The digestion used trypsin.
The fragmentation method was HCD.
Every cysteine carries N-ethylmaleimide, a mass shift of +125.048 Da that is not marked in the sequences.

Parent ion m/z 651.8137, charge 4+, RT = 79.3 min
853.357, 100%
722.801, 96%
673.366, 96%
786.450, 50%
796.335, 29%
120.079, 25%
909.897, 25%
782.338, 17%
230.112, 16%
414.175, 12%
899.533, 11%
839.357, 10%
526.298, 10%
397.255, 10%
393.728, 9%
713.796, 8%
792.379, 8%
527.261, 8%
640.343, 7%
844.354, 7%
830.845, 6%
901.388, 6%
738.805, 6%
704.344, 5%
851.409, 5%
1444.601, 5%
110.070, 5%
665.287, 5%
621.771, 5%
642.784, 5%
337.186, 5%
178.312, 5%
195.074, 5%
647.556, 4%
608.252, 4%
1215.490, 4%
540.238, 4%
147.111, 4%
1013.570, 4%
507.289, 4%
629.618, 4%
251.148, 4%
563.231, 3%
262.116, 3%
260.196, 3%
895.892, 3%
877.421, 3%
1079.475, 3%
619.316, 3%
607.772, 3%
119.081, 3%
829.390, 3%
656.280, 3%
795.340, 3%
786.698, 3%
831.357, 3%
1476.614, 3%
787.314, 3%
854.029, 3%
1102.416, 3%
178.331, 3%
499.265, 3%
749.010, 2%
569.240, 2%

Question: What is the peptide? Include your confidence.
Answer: TQIHSHFCYSDFNLIFEHIK (99%)

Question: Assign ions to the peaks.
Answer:
b13(2+)	853.357
b11(2+)	722.801
y5	673.366
y6	786.450
b12(2+)	796.335
immonium F	120.079
b14(2+)	909.897
b2	230.112
internal-FEH	414.175
y7	899.533
y4	526.298
y3	397.255
y6(2+)	393.728
b11-H2O(2+)	713.796
y18(3+)	792.379
internal-IFEH	527.261
b13-H2O(2+)	844.354
b14-NH3(2+)	901.388
b6	704.344
b7	851.409
b11	1444.601
immonium H	110.070
b10(2+)	665.287
b9(2+)	621.771
y5(2+)	337.186
parent-NH3(4+)	647.556
b8(2+)	540.238
y1	147.111
y8	1013.570
y8(2+)	507.289
internal-IH	251.148
internal-FN	262.116
y2	260.196
y13(2+)	877.421
b8	1079.475
b10-H2O(2+)	656.280
b13(3+)	569.240